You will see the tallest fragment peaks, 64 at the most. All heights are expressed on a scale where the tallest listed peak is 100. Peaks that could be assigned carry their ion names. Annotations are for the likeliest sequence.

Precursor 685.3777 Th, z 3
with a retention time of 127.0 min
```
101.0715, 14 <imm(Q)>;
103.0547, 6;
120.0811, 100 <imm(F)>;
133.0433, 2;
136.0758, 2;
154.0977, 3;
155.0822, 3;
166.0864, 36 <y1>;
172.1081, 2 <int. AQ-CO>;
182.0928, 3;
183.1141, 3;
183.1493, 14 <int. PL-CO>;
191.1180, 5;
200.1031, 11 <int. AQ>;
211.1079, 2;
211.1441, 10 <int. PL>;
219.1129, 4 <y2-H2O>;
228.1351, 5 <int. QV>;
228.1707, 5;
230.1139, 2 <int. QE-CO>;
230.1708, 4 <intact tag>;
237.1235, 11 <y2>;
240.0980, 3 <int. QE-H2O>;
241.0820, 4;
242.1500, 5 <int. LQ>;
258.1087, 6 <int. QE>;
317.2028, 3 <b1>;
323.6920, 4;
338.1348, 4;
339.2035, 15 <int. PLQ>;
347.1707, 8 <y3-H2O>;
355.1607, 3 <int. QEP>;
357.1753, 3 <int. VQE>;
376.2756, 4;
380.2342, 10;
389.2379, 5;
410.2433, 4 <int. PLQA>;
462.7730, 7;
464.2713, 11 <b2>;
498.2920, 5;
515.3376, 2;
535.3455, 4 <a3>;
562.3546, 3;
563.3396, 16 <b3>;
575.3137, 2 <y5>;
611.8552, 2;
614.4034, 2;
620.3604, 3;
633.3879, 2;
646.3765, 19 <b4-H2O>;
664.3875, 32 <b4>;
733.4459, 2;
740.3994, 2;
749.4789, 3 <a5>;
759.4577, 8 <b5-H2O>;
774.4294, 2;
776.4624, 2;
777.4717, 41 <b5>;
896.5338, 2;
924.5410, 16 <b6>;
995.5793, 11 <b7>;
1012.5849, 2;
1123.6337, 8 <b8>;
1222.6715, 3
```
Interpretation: [+229.1629]-SFVTLFAQVQEPLQAF
Assignment confidence: firm, 99%
Calculated mass: 2053.1087 Da | Mass error: +1.2 ppm | Share of listed intensity explained: 80% | Bond coverage: 11 of 15 | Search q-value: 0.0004 | Species: Felis catus | Neutral mass: 2053.111 Da | Termini: one end was not made by the enzyme | Order not fixed by the main ion series: V9-E11, P12-Q14

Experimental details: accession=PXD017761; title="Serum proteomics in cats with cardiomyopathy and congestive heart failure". The sample was prepared from Felis catus. Experimental condition: material: serum. Digestion of the proteins employed trypsin. Mass spectrometer used: Q Exactive.